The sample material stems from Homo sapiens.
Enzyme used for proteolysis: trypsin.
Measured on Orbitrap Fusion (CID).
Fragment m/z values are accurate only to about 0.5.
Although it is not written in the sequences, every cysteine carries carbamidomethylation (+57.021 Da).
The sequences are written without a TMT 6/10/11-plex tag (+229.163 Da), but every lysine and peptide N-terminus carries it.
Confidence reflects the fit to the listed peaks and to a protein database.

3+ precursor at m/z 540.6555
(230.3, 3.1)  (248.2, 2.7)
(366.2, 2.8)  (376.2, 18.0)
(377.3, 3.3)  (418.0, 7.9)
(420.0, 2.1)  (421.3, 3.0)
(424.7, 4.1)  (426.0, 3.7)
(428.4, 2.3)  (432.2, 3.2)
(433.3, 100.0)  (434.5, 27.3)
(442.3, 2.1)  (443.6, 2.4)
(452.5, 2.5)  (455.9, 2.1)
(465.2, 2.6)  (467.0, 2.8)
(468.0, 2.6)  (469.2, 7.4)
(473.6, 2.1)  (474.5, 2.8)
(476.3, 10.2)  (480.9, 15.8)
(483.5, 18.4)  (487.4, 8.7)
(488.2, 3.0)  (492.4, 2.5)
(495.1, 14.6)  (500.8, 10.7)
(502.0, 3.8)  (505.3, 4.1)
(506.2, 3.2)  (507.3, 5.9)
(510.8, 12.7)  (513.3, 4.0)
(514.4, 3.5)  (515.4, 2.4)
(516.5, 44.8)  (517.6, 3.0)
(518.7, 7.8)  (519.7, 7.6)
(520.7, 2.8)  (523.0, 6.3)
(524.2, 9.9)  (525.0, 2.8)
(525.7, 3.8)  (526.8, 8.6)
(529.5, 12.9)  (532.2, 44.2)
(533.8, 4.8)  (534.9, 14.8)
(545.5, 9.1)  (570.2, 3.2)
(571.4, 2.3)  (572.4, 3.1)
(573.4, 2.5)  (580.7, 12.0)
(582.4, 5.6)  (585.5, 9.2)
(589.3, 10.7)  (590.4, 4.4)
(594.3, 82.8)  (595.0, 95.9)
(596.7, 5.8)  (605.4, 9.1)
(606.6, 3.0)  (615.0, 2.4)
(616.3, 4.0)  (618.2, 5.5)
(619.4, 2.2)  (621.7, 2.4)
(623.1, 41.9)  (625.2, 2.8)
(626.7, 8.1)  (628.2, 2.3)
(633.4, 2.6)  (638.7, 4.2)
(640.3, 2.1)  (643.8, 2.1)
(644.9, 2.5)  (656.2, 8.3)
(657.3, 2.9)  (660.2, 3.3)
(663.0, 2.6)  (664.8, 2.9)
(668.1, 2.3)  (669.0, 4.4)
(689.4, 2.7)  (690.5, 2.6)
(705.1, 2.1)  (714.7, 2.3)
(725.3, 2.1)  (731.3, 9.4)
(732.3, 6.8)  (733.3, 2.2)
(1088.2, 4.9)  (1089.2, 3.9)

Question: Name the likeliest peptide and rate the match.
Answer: {"AGFLIGDGAGVGK": "99%"}

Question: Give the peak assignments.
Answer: {"y1": 376.2, "y2": 433.3, "y3": 532.2, "y4": 589.3, "b3": 505.3, "b4": 618.2, "b5": 731.3, "b8++": 480.9, "b9++": 516.5, "b11++": 594.3, "b12++": 623.1, "b11-H2O++": 585.5, "p-H2O+++": 534.9, "y1 13C": 377.3, "y2 13C": 434.5, "y4 13C": 590.4, "b4 13C": 619.4}